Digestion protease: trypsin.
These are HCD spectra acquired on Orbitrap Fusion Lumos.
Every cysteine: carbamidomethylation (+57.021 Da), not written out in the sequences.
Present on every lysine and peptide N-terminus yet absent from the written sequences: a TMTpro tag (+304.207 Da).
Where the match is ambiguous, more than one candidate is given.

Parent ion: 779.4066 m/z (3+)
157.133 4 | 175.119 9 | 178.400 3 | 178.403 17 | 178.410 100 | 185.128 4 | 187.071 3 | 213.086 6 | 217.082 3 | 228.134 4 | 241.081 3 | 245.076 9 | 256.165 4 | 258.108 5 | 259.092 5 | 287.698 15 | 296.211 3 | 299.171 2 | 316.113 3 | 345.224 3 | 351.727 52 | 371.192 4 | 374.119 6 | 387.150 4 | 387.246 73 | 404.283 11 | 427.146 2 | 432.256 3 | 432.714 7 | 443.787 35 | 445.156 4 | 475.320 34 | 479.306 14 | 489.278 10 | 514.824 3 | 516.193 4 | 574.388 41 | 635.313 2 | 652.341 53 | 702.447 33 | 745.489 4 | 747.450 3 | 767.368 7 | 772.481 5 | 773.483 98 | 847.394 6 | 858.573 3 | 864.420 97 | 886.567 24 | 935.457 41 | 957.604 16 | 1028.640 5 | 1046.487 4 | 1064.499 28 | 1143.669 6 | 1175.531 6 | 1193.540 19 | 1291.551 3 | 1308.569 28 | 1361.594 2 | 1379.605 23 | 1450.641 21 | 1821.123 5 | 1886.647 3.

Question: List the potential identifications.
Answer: VAVQAIAADEEAPDYGSGIR - 0.99

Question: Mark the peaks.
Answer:
  773.483 b5
  864.420 y8
  652.341 y6
  935.457 y9
  574.388 b3
  475.320 b2
  702.447 b4
  1308.569 y12
  1064.499 y10
  886.567 b6
  1379.605 y13
  1450.641 y14
  1193.540 y11
  957.604 b7
  404.283 b1
  489.278 y5
  175.119 y1
  245.076 internal-DE
  432.714 y8^2+
  767.368 y7
  1175.531 y11-H2O
  374.119 internal-DEE
  213.086 internal-PD
  847.394 y8-NH3
  1143.669 b9
  1028.640 b8
  258.108 internal-AAD
  259.092 internal-EE
  445.156 internal-ADEE
  256.165 internal-AIA
  185.128 internal-AI
  1046.487 y10-H2O
  157.133 internal-AI-CO
  228.134 internal-VQ
  371.192 internal-IAAD
  745.489 a5
  387.150 internal-AADE
  345.224 y3
  1291.551 y12-NH3
  187.071 internal-AD
  316.113 internal-ADE
  217.082 internal-DE-CO
  241.081 internal-EE-H2O
  432.256 y4
  858.573 a6
  1361.594 y13-H2O
  635.313 y6-NH3
  299.171 internal-AVQ

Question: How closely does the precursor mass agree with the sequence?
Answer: We calculate m/z 779.4066, so the error is 0.0 ppm.

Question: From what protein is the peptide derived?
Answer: Kinesin-like protein KIF1B (KIF1B, O60333), residues 1008 to 1027.

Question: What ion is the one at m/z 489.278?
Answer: It is y5 at m/z 489.278: the last 5 residues (GSGIR), charge 1+.